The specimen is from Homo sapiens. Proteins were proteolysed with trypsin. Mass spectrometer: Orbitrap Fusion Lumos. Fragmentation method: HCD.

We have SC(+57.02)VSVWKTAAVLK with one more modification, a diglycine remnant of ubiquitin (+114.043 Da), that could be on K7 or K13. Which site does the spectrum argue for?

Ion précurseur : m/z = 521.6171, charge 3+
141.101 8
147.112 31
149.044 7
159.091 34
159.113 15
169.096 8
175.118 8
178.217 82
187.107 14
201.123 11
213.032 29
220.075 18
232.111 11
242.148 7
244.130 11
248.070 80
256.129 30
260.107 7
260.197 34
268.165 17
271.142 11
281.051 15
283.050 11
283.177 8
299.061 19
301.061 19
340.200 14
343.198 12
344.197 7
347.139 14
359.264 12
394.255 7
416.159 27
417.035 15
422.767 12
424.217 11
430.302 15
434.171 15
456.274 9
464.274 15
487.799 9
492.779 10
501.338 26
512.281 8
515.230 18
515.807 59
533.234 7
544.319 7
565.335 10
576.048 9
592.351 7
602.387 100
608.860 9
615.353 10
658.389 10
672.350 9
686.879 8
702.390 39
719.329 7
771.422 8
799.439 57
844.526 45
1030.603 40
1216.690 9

The site of modification is K7; the peptide is SC(+57.02)VSVWK(+114.04)TAAVLK. There is a fit between y1 at 147.112, y2 at 260.197 and y6 at 602.387 and K7, and none between y1 at 147.112, y2 at 260.197 and y6 at 602.387 and K13.

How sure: very strong
Peak assignments: 147.112 = y1; 260.197 = y2; 359.264 = y3; 430.302 = y4; 501.338 = y5; 602.387 = y6; 844.526 = y7; 422.767 = y7^2; 1030.603 = y8; 515.807 = y8^2; 565.335 = y9^2; 1216.690 = y10; 608.860 = y10^2; 658.389 = y11^2; 248.070 = b2; 347.139 = b3; 434.171 = b4; 533.234 = b5; 416.159 = b4-H2O; 515.230 = b5-H2O; 220.075 = a2; 159.113 = int(VS-CO); 169.096 = int(VS-H2O); 187.107 = int(VS); 232.111 = int(C(+57.02)V-CO); 242.148 = int(AAV); 244.130 = int(TAA); 260.107 = int(C(+57.02)V); 343.198 = int(TAAV); 159.091 = imm W